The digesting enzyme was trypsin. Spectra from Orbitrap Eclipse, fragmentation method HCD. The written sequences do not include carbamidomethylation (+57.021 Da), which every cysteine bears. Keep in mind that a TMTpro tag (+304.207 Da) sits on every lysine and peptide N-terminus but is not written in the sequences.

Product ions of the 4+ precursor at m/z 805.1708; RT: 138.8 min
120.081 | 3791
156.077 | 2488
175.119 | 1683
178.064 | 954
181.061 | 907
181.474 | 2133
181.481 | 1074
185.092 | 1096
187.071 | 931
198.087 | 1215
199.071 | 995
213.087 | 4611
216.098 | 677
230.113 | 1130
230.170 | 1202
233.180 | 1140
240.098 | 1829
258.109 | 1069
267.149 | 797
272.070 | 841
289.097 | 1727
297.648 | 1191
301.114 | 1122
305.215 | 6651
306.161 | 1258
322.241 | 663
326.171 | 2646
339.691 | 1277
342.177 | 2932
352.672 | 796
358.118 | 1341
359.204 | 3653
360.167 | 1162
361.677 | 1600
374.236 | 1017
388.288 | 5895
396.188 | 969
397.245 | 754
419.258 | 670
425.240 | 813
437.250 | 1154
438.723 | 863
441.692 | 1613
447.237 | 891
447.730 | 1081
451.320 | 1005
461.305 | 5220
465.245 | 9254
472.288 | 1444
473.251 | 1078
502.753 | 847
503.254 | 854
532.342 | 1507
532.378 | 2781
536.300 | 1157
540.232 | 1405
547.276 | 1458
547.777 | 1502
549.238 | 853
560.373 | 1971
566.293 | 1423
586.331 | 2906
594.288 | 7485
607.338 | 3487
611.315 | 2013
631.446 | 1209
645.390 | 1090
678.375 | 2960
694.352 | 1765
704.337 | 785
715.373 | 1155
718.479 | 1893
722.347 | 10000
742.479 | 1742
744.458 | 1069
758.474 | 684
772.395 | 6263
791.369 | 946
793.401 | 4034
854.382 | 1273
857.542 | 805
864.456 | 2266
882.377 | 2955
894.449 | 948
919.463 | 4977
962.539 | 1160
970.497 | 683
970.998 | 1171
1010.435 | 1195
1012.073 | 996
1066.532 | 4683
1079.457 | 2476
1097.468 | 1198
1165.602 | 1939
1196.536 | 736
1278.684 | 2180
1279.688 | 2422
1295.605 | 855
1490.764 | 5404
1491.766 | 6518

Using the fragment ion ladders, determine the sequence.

In neutral form, the 4+ precursor at m/z 805.1708 has a mass of 3216.654 Da.

y-ion ladder, read starting at the C-terminus, from H2O plus a proton (19.018):
y1 175.119: +156.101 = R
y3 359.204: +184.085 = possibly P + S (order not shown)
y4 472.288: +113.084 = L/I
y5 586.331: +114.043 = N
y6 715.373: +129.042 = E
y7 772.395: +57.022 = G
y8 919.463: +147.068 = F
y9 1066.532: +147.069 = F
y10 1165.602: +99.070 = V
y11 1278.684: +113.082 = L/I
y13 1490.764: +212.080 = possibly D + P (order not shown)
Taking the last y ion from MH+ leaves 1726.90 = a gap, left open

b series, N-terminal residue first, counted from a proton (1.007):
b1 465.245: +464.238 = C(+57.02) with the terminal +304.21
b2 594.288: +129.043 = E
b3 722.347: +128.059 = Q
b4 882.377: +160.030 = C(+57.02)
b5 1010.435: +128.058 = Q
b6 1097.468: +87.033 = S
b7 1196.536: +99.068 = V
b8 1295.605: +99.069 = V

From b 1295.605, y 1490.764 and the neutral mass: 432.30 = K(+304.21)

What the steps support is CEQCQSVVK[212.080 Da]LVFFGENL[184.085 Da]R; they leave the rest open. L is written for L/I.

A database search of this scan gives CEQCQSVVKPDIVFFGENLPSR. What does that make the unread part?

212.080 Da is PD, whose residues add up to 212.080.
184.085 Da is PS, whose residues add up to 184.085.
Calculated mass 3216.656 Da; observed 3216.654 Da.

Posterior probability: 99%
Labelled peaks: {"b3": 722.347, "b1": 465.245, "b2": 594.288, "cleaved tag": 305.215, "y13 isotope": 1491.766, "y7": 772.395, "y13": 1490.764, "y8": 919.463, "y9": 1066.532, "internal-PD": 213.087, "F immonium": 120.081, "y3": 359.204, "b4": 882.377, "y3-NH3": 342.177, "y5": 586.331, "internal-VK": 532.378, "internal-PDI": 326.171, "b6-H2O": 1079.457, "y11 isotope": 1279.688, "b9++": 864.456, "y11": 1278.684, "y10": 1165.602, "internal-SVVK": 718.479, "internal-EQ-H2O": 240.098, "a3": 694.352, "internal-QC": 289.097, "y1": 175.119, "y4": 472.288, "a2": 566.293, "a4": 854.382, "internal-QS-H2O": 198.087, "internal-VVK": 631.446, "b6": 1097.468, "b5": 1010.435, "b11++ isotope": 970.998, "y6": 715.373, "a1": 437.250, "internal-EQ-CO": 230.113, "internal-GEN": 301.114, "internal-PS": 185.092, "internal-KPD": 645.390, "internal-EQ": 258.109, "internal-VKPD": 744.458, "internal-GE": 187.071, "b8": 1295.605, "internal-PDIV": 425.240, "b3-H2O": 704.337, "b7": 1196.536, "internal-KPDI": 758.474, "b11++": 970.497, "internal-QS": 216.098}